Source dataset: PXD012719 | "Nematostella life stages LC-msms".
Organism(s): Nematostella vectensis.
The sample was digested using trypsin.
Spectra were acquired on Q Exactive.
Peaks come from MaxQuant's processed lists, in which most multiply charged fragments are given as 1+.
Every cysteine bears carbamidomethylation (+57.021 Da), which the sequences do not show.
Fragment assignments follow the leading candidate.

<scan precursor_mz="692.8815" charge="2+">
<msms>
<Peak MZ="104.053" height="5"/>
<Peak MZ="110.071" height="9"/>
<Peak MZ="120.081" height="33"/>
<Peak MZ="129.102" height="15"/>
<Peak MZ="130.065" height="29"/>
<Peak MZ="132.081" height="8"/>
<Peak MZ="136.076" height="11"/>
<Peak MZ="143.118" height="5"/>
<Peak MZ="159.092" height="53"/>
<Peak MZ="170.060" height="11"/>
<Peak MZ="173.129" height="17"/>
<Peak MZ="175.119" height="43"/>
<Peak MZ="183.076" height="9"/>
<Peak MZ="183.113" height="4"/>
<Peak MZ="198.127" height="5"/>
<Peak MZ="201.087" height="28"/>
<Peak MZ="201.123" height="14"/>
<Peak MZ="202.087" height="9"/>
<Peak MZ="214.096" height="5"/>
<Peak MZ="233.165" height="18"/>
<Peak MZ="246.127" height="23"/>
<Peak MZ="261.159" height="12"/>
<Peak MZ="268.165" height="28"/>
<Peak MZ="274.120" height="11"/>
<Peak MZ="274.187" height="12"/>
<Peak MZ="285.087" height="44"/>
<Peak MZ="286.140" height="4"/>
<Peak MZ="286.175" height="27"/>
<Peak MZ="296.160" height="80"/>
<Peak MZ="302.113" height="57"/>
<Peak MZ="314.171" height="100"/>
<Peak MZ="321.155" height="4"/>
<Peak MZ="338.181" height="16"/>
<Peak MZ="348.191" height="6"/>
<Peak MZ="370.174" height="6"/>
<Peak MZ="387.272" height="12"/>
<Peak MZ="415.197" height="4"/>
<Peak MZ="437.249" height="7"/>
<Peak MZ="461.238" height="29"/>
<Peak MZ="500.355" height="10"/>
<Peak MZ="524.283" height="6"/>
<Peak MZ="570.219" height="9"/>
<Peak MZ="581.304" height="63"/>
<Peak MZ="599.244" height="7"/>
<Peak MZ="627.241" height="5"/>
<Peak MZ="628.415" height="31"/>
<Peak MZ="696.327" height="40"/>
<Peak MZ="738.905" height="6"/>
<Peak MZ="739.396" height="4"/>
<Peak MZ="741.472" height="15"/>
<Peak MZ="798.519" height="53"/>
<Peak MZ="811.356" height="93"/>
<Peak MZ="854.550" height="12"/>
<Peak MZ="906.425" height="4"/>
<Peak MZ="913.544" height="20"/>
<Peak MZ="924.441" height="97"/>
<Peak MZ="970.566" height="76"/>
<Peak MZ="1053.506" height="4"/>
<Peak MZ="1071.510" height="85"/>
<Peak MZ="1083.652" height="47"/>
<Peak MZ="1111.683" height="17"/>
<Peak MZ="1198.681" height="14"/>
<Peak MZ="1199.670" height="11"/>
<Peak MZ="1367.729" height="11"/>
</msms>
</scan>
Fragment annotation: y1+ +R at 175.119, y2+ +V at 274.187, y3+ +I at 387.272, y4+ +L at 500.355, y5+ +Q at 628.415, y7+ +GI at 798.519, y8+ +D at 913.544, y9+ +G at 970.566, y10+ +L at 1083.652, y11+ +D at 1198.681, b2+ +WD at 302.113, b3+ +L at 415.197, a2+ at 274.120, int. DLG at 286.140, imm W at 159.092
Candidates:
- WDLGDGIQLIVR | secure, 99%
Backbone bonds with an ion: 10 of 11 | From protein: Eukaryotic translation initiation factor 3 subunit D (v1g235689, A7SMR1) | Location: 370-381 | Precursor neutral mass: 1383.748 Da | Stretches of unproven order: G6-I7